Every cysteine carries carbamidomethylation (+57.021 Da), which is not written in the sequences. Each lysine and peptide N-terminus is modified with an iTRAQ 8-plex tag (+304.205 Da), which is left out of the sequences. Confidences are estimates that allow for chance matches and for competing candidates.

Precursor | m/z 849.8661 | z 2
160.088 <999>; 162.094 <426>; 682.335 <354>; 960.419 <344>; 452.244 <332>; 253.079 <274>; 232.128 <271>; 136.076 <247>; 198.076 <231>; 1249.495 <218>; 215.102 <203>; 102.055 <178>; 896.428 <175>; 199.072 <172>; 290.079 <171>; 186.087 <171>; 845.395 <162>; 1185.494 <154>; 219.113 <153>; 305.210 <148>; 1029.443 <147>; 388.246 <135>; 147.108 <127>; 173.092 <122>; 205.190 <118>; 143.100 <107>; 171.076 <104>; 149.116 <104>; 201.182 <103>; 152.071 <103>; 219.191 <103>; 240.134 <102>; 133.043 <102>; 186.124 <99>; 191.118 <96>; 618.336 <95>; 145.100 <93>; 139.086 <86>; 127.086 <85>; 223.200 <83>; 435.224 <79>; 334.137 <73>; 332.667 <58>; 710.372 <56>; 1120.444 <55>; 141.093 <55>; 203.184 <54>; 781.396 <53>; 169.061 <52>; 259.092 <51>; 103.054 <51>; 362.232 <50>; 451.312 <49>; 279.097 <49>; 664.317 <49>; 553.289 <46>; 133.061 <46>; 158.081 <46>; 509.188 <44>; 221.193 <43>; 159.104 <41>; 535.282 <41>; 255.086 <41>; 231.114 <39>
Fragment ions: 232.128: y2, 452.244: b1, 553.289: b2, 682.335: b3, 845.395: b4, 960.419: b5, 1120.444: b6, 1249.495: b7, 215.102: y2-NH3, 535.282: b2-H2O, 618.336: b3-CH4SO, 664.317: b3-H2O, 781.396: b4-CH4SO, 896.428: b5-CH4SO, 1185.494: b7-CH4SO, 102.055: E immonium, 133.043: C(cam) immonium, 136.076: Y immonium, 305.210: whole tag
Best match: M(ox)TEYDCEFANV [almost certain, 99%]
Modifications: oxidation on M1; Elemental formula: C65[13C]7H107N16[15N]O26S2; Monoisotopic mass: 1697.7220 Da; Mass error: -2.5 ppm; Explained intensity: 37%; Cleavages seen: 8 of 10; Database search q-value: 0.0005; Order taken from the database: F8-A9, N10-V11

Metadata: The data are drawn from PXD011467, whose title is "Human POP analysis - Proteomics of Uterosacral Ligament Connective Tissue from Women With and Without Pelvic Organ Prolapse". Sample from Homo sapiens. Sample details: material: uterosacral ligament connective tissue. Protein digestion was performed with trypsin. Spectra from Q Exactive.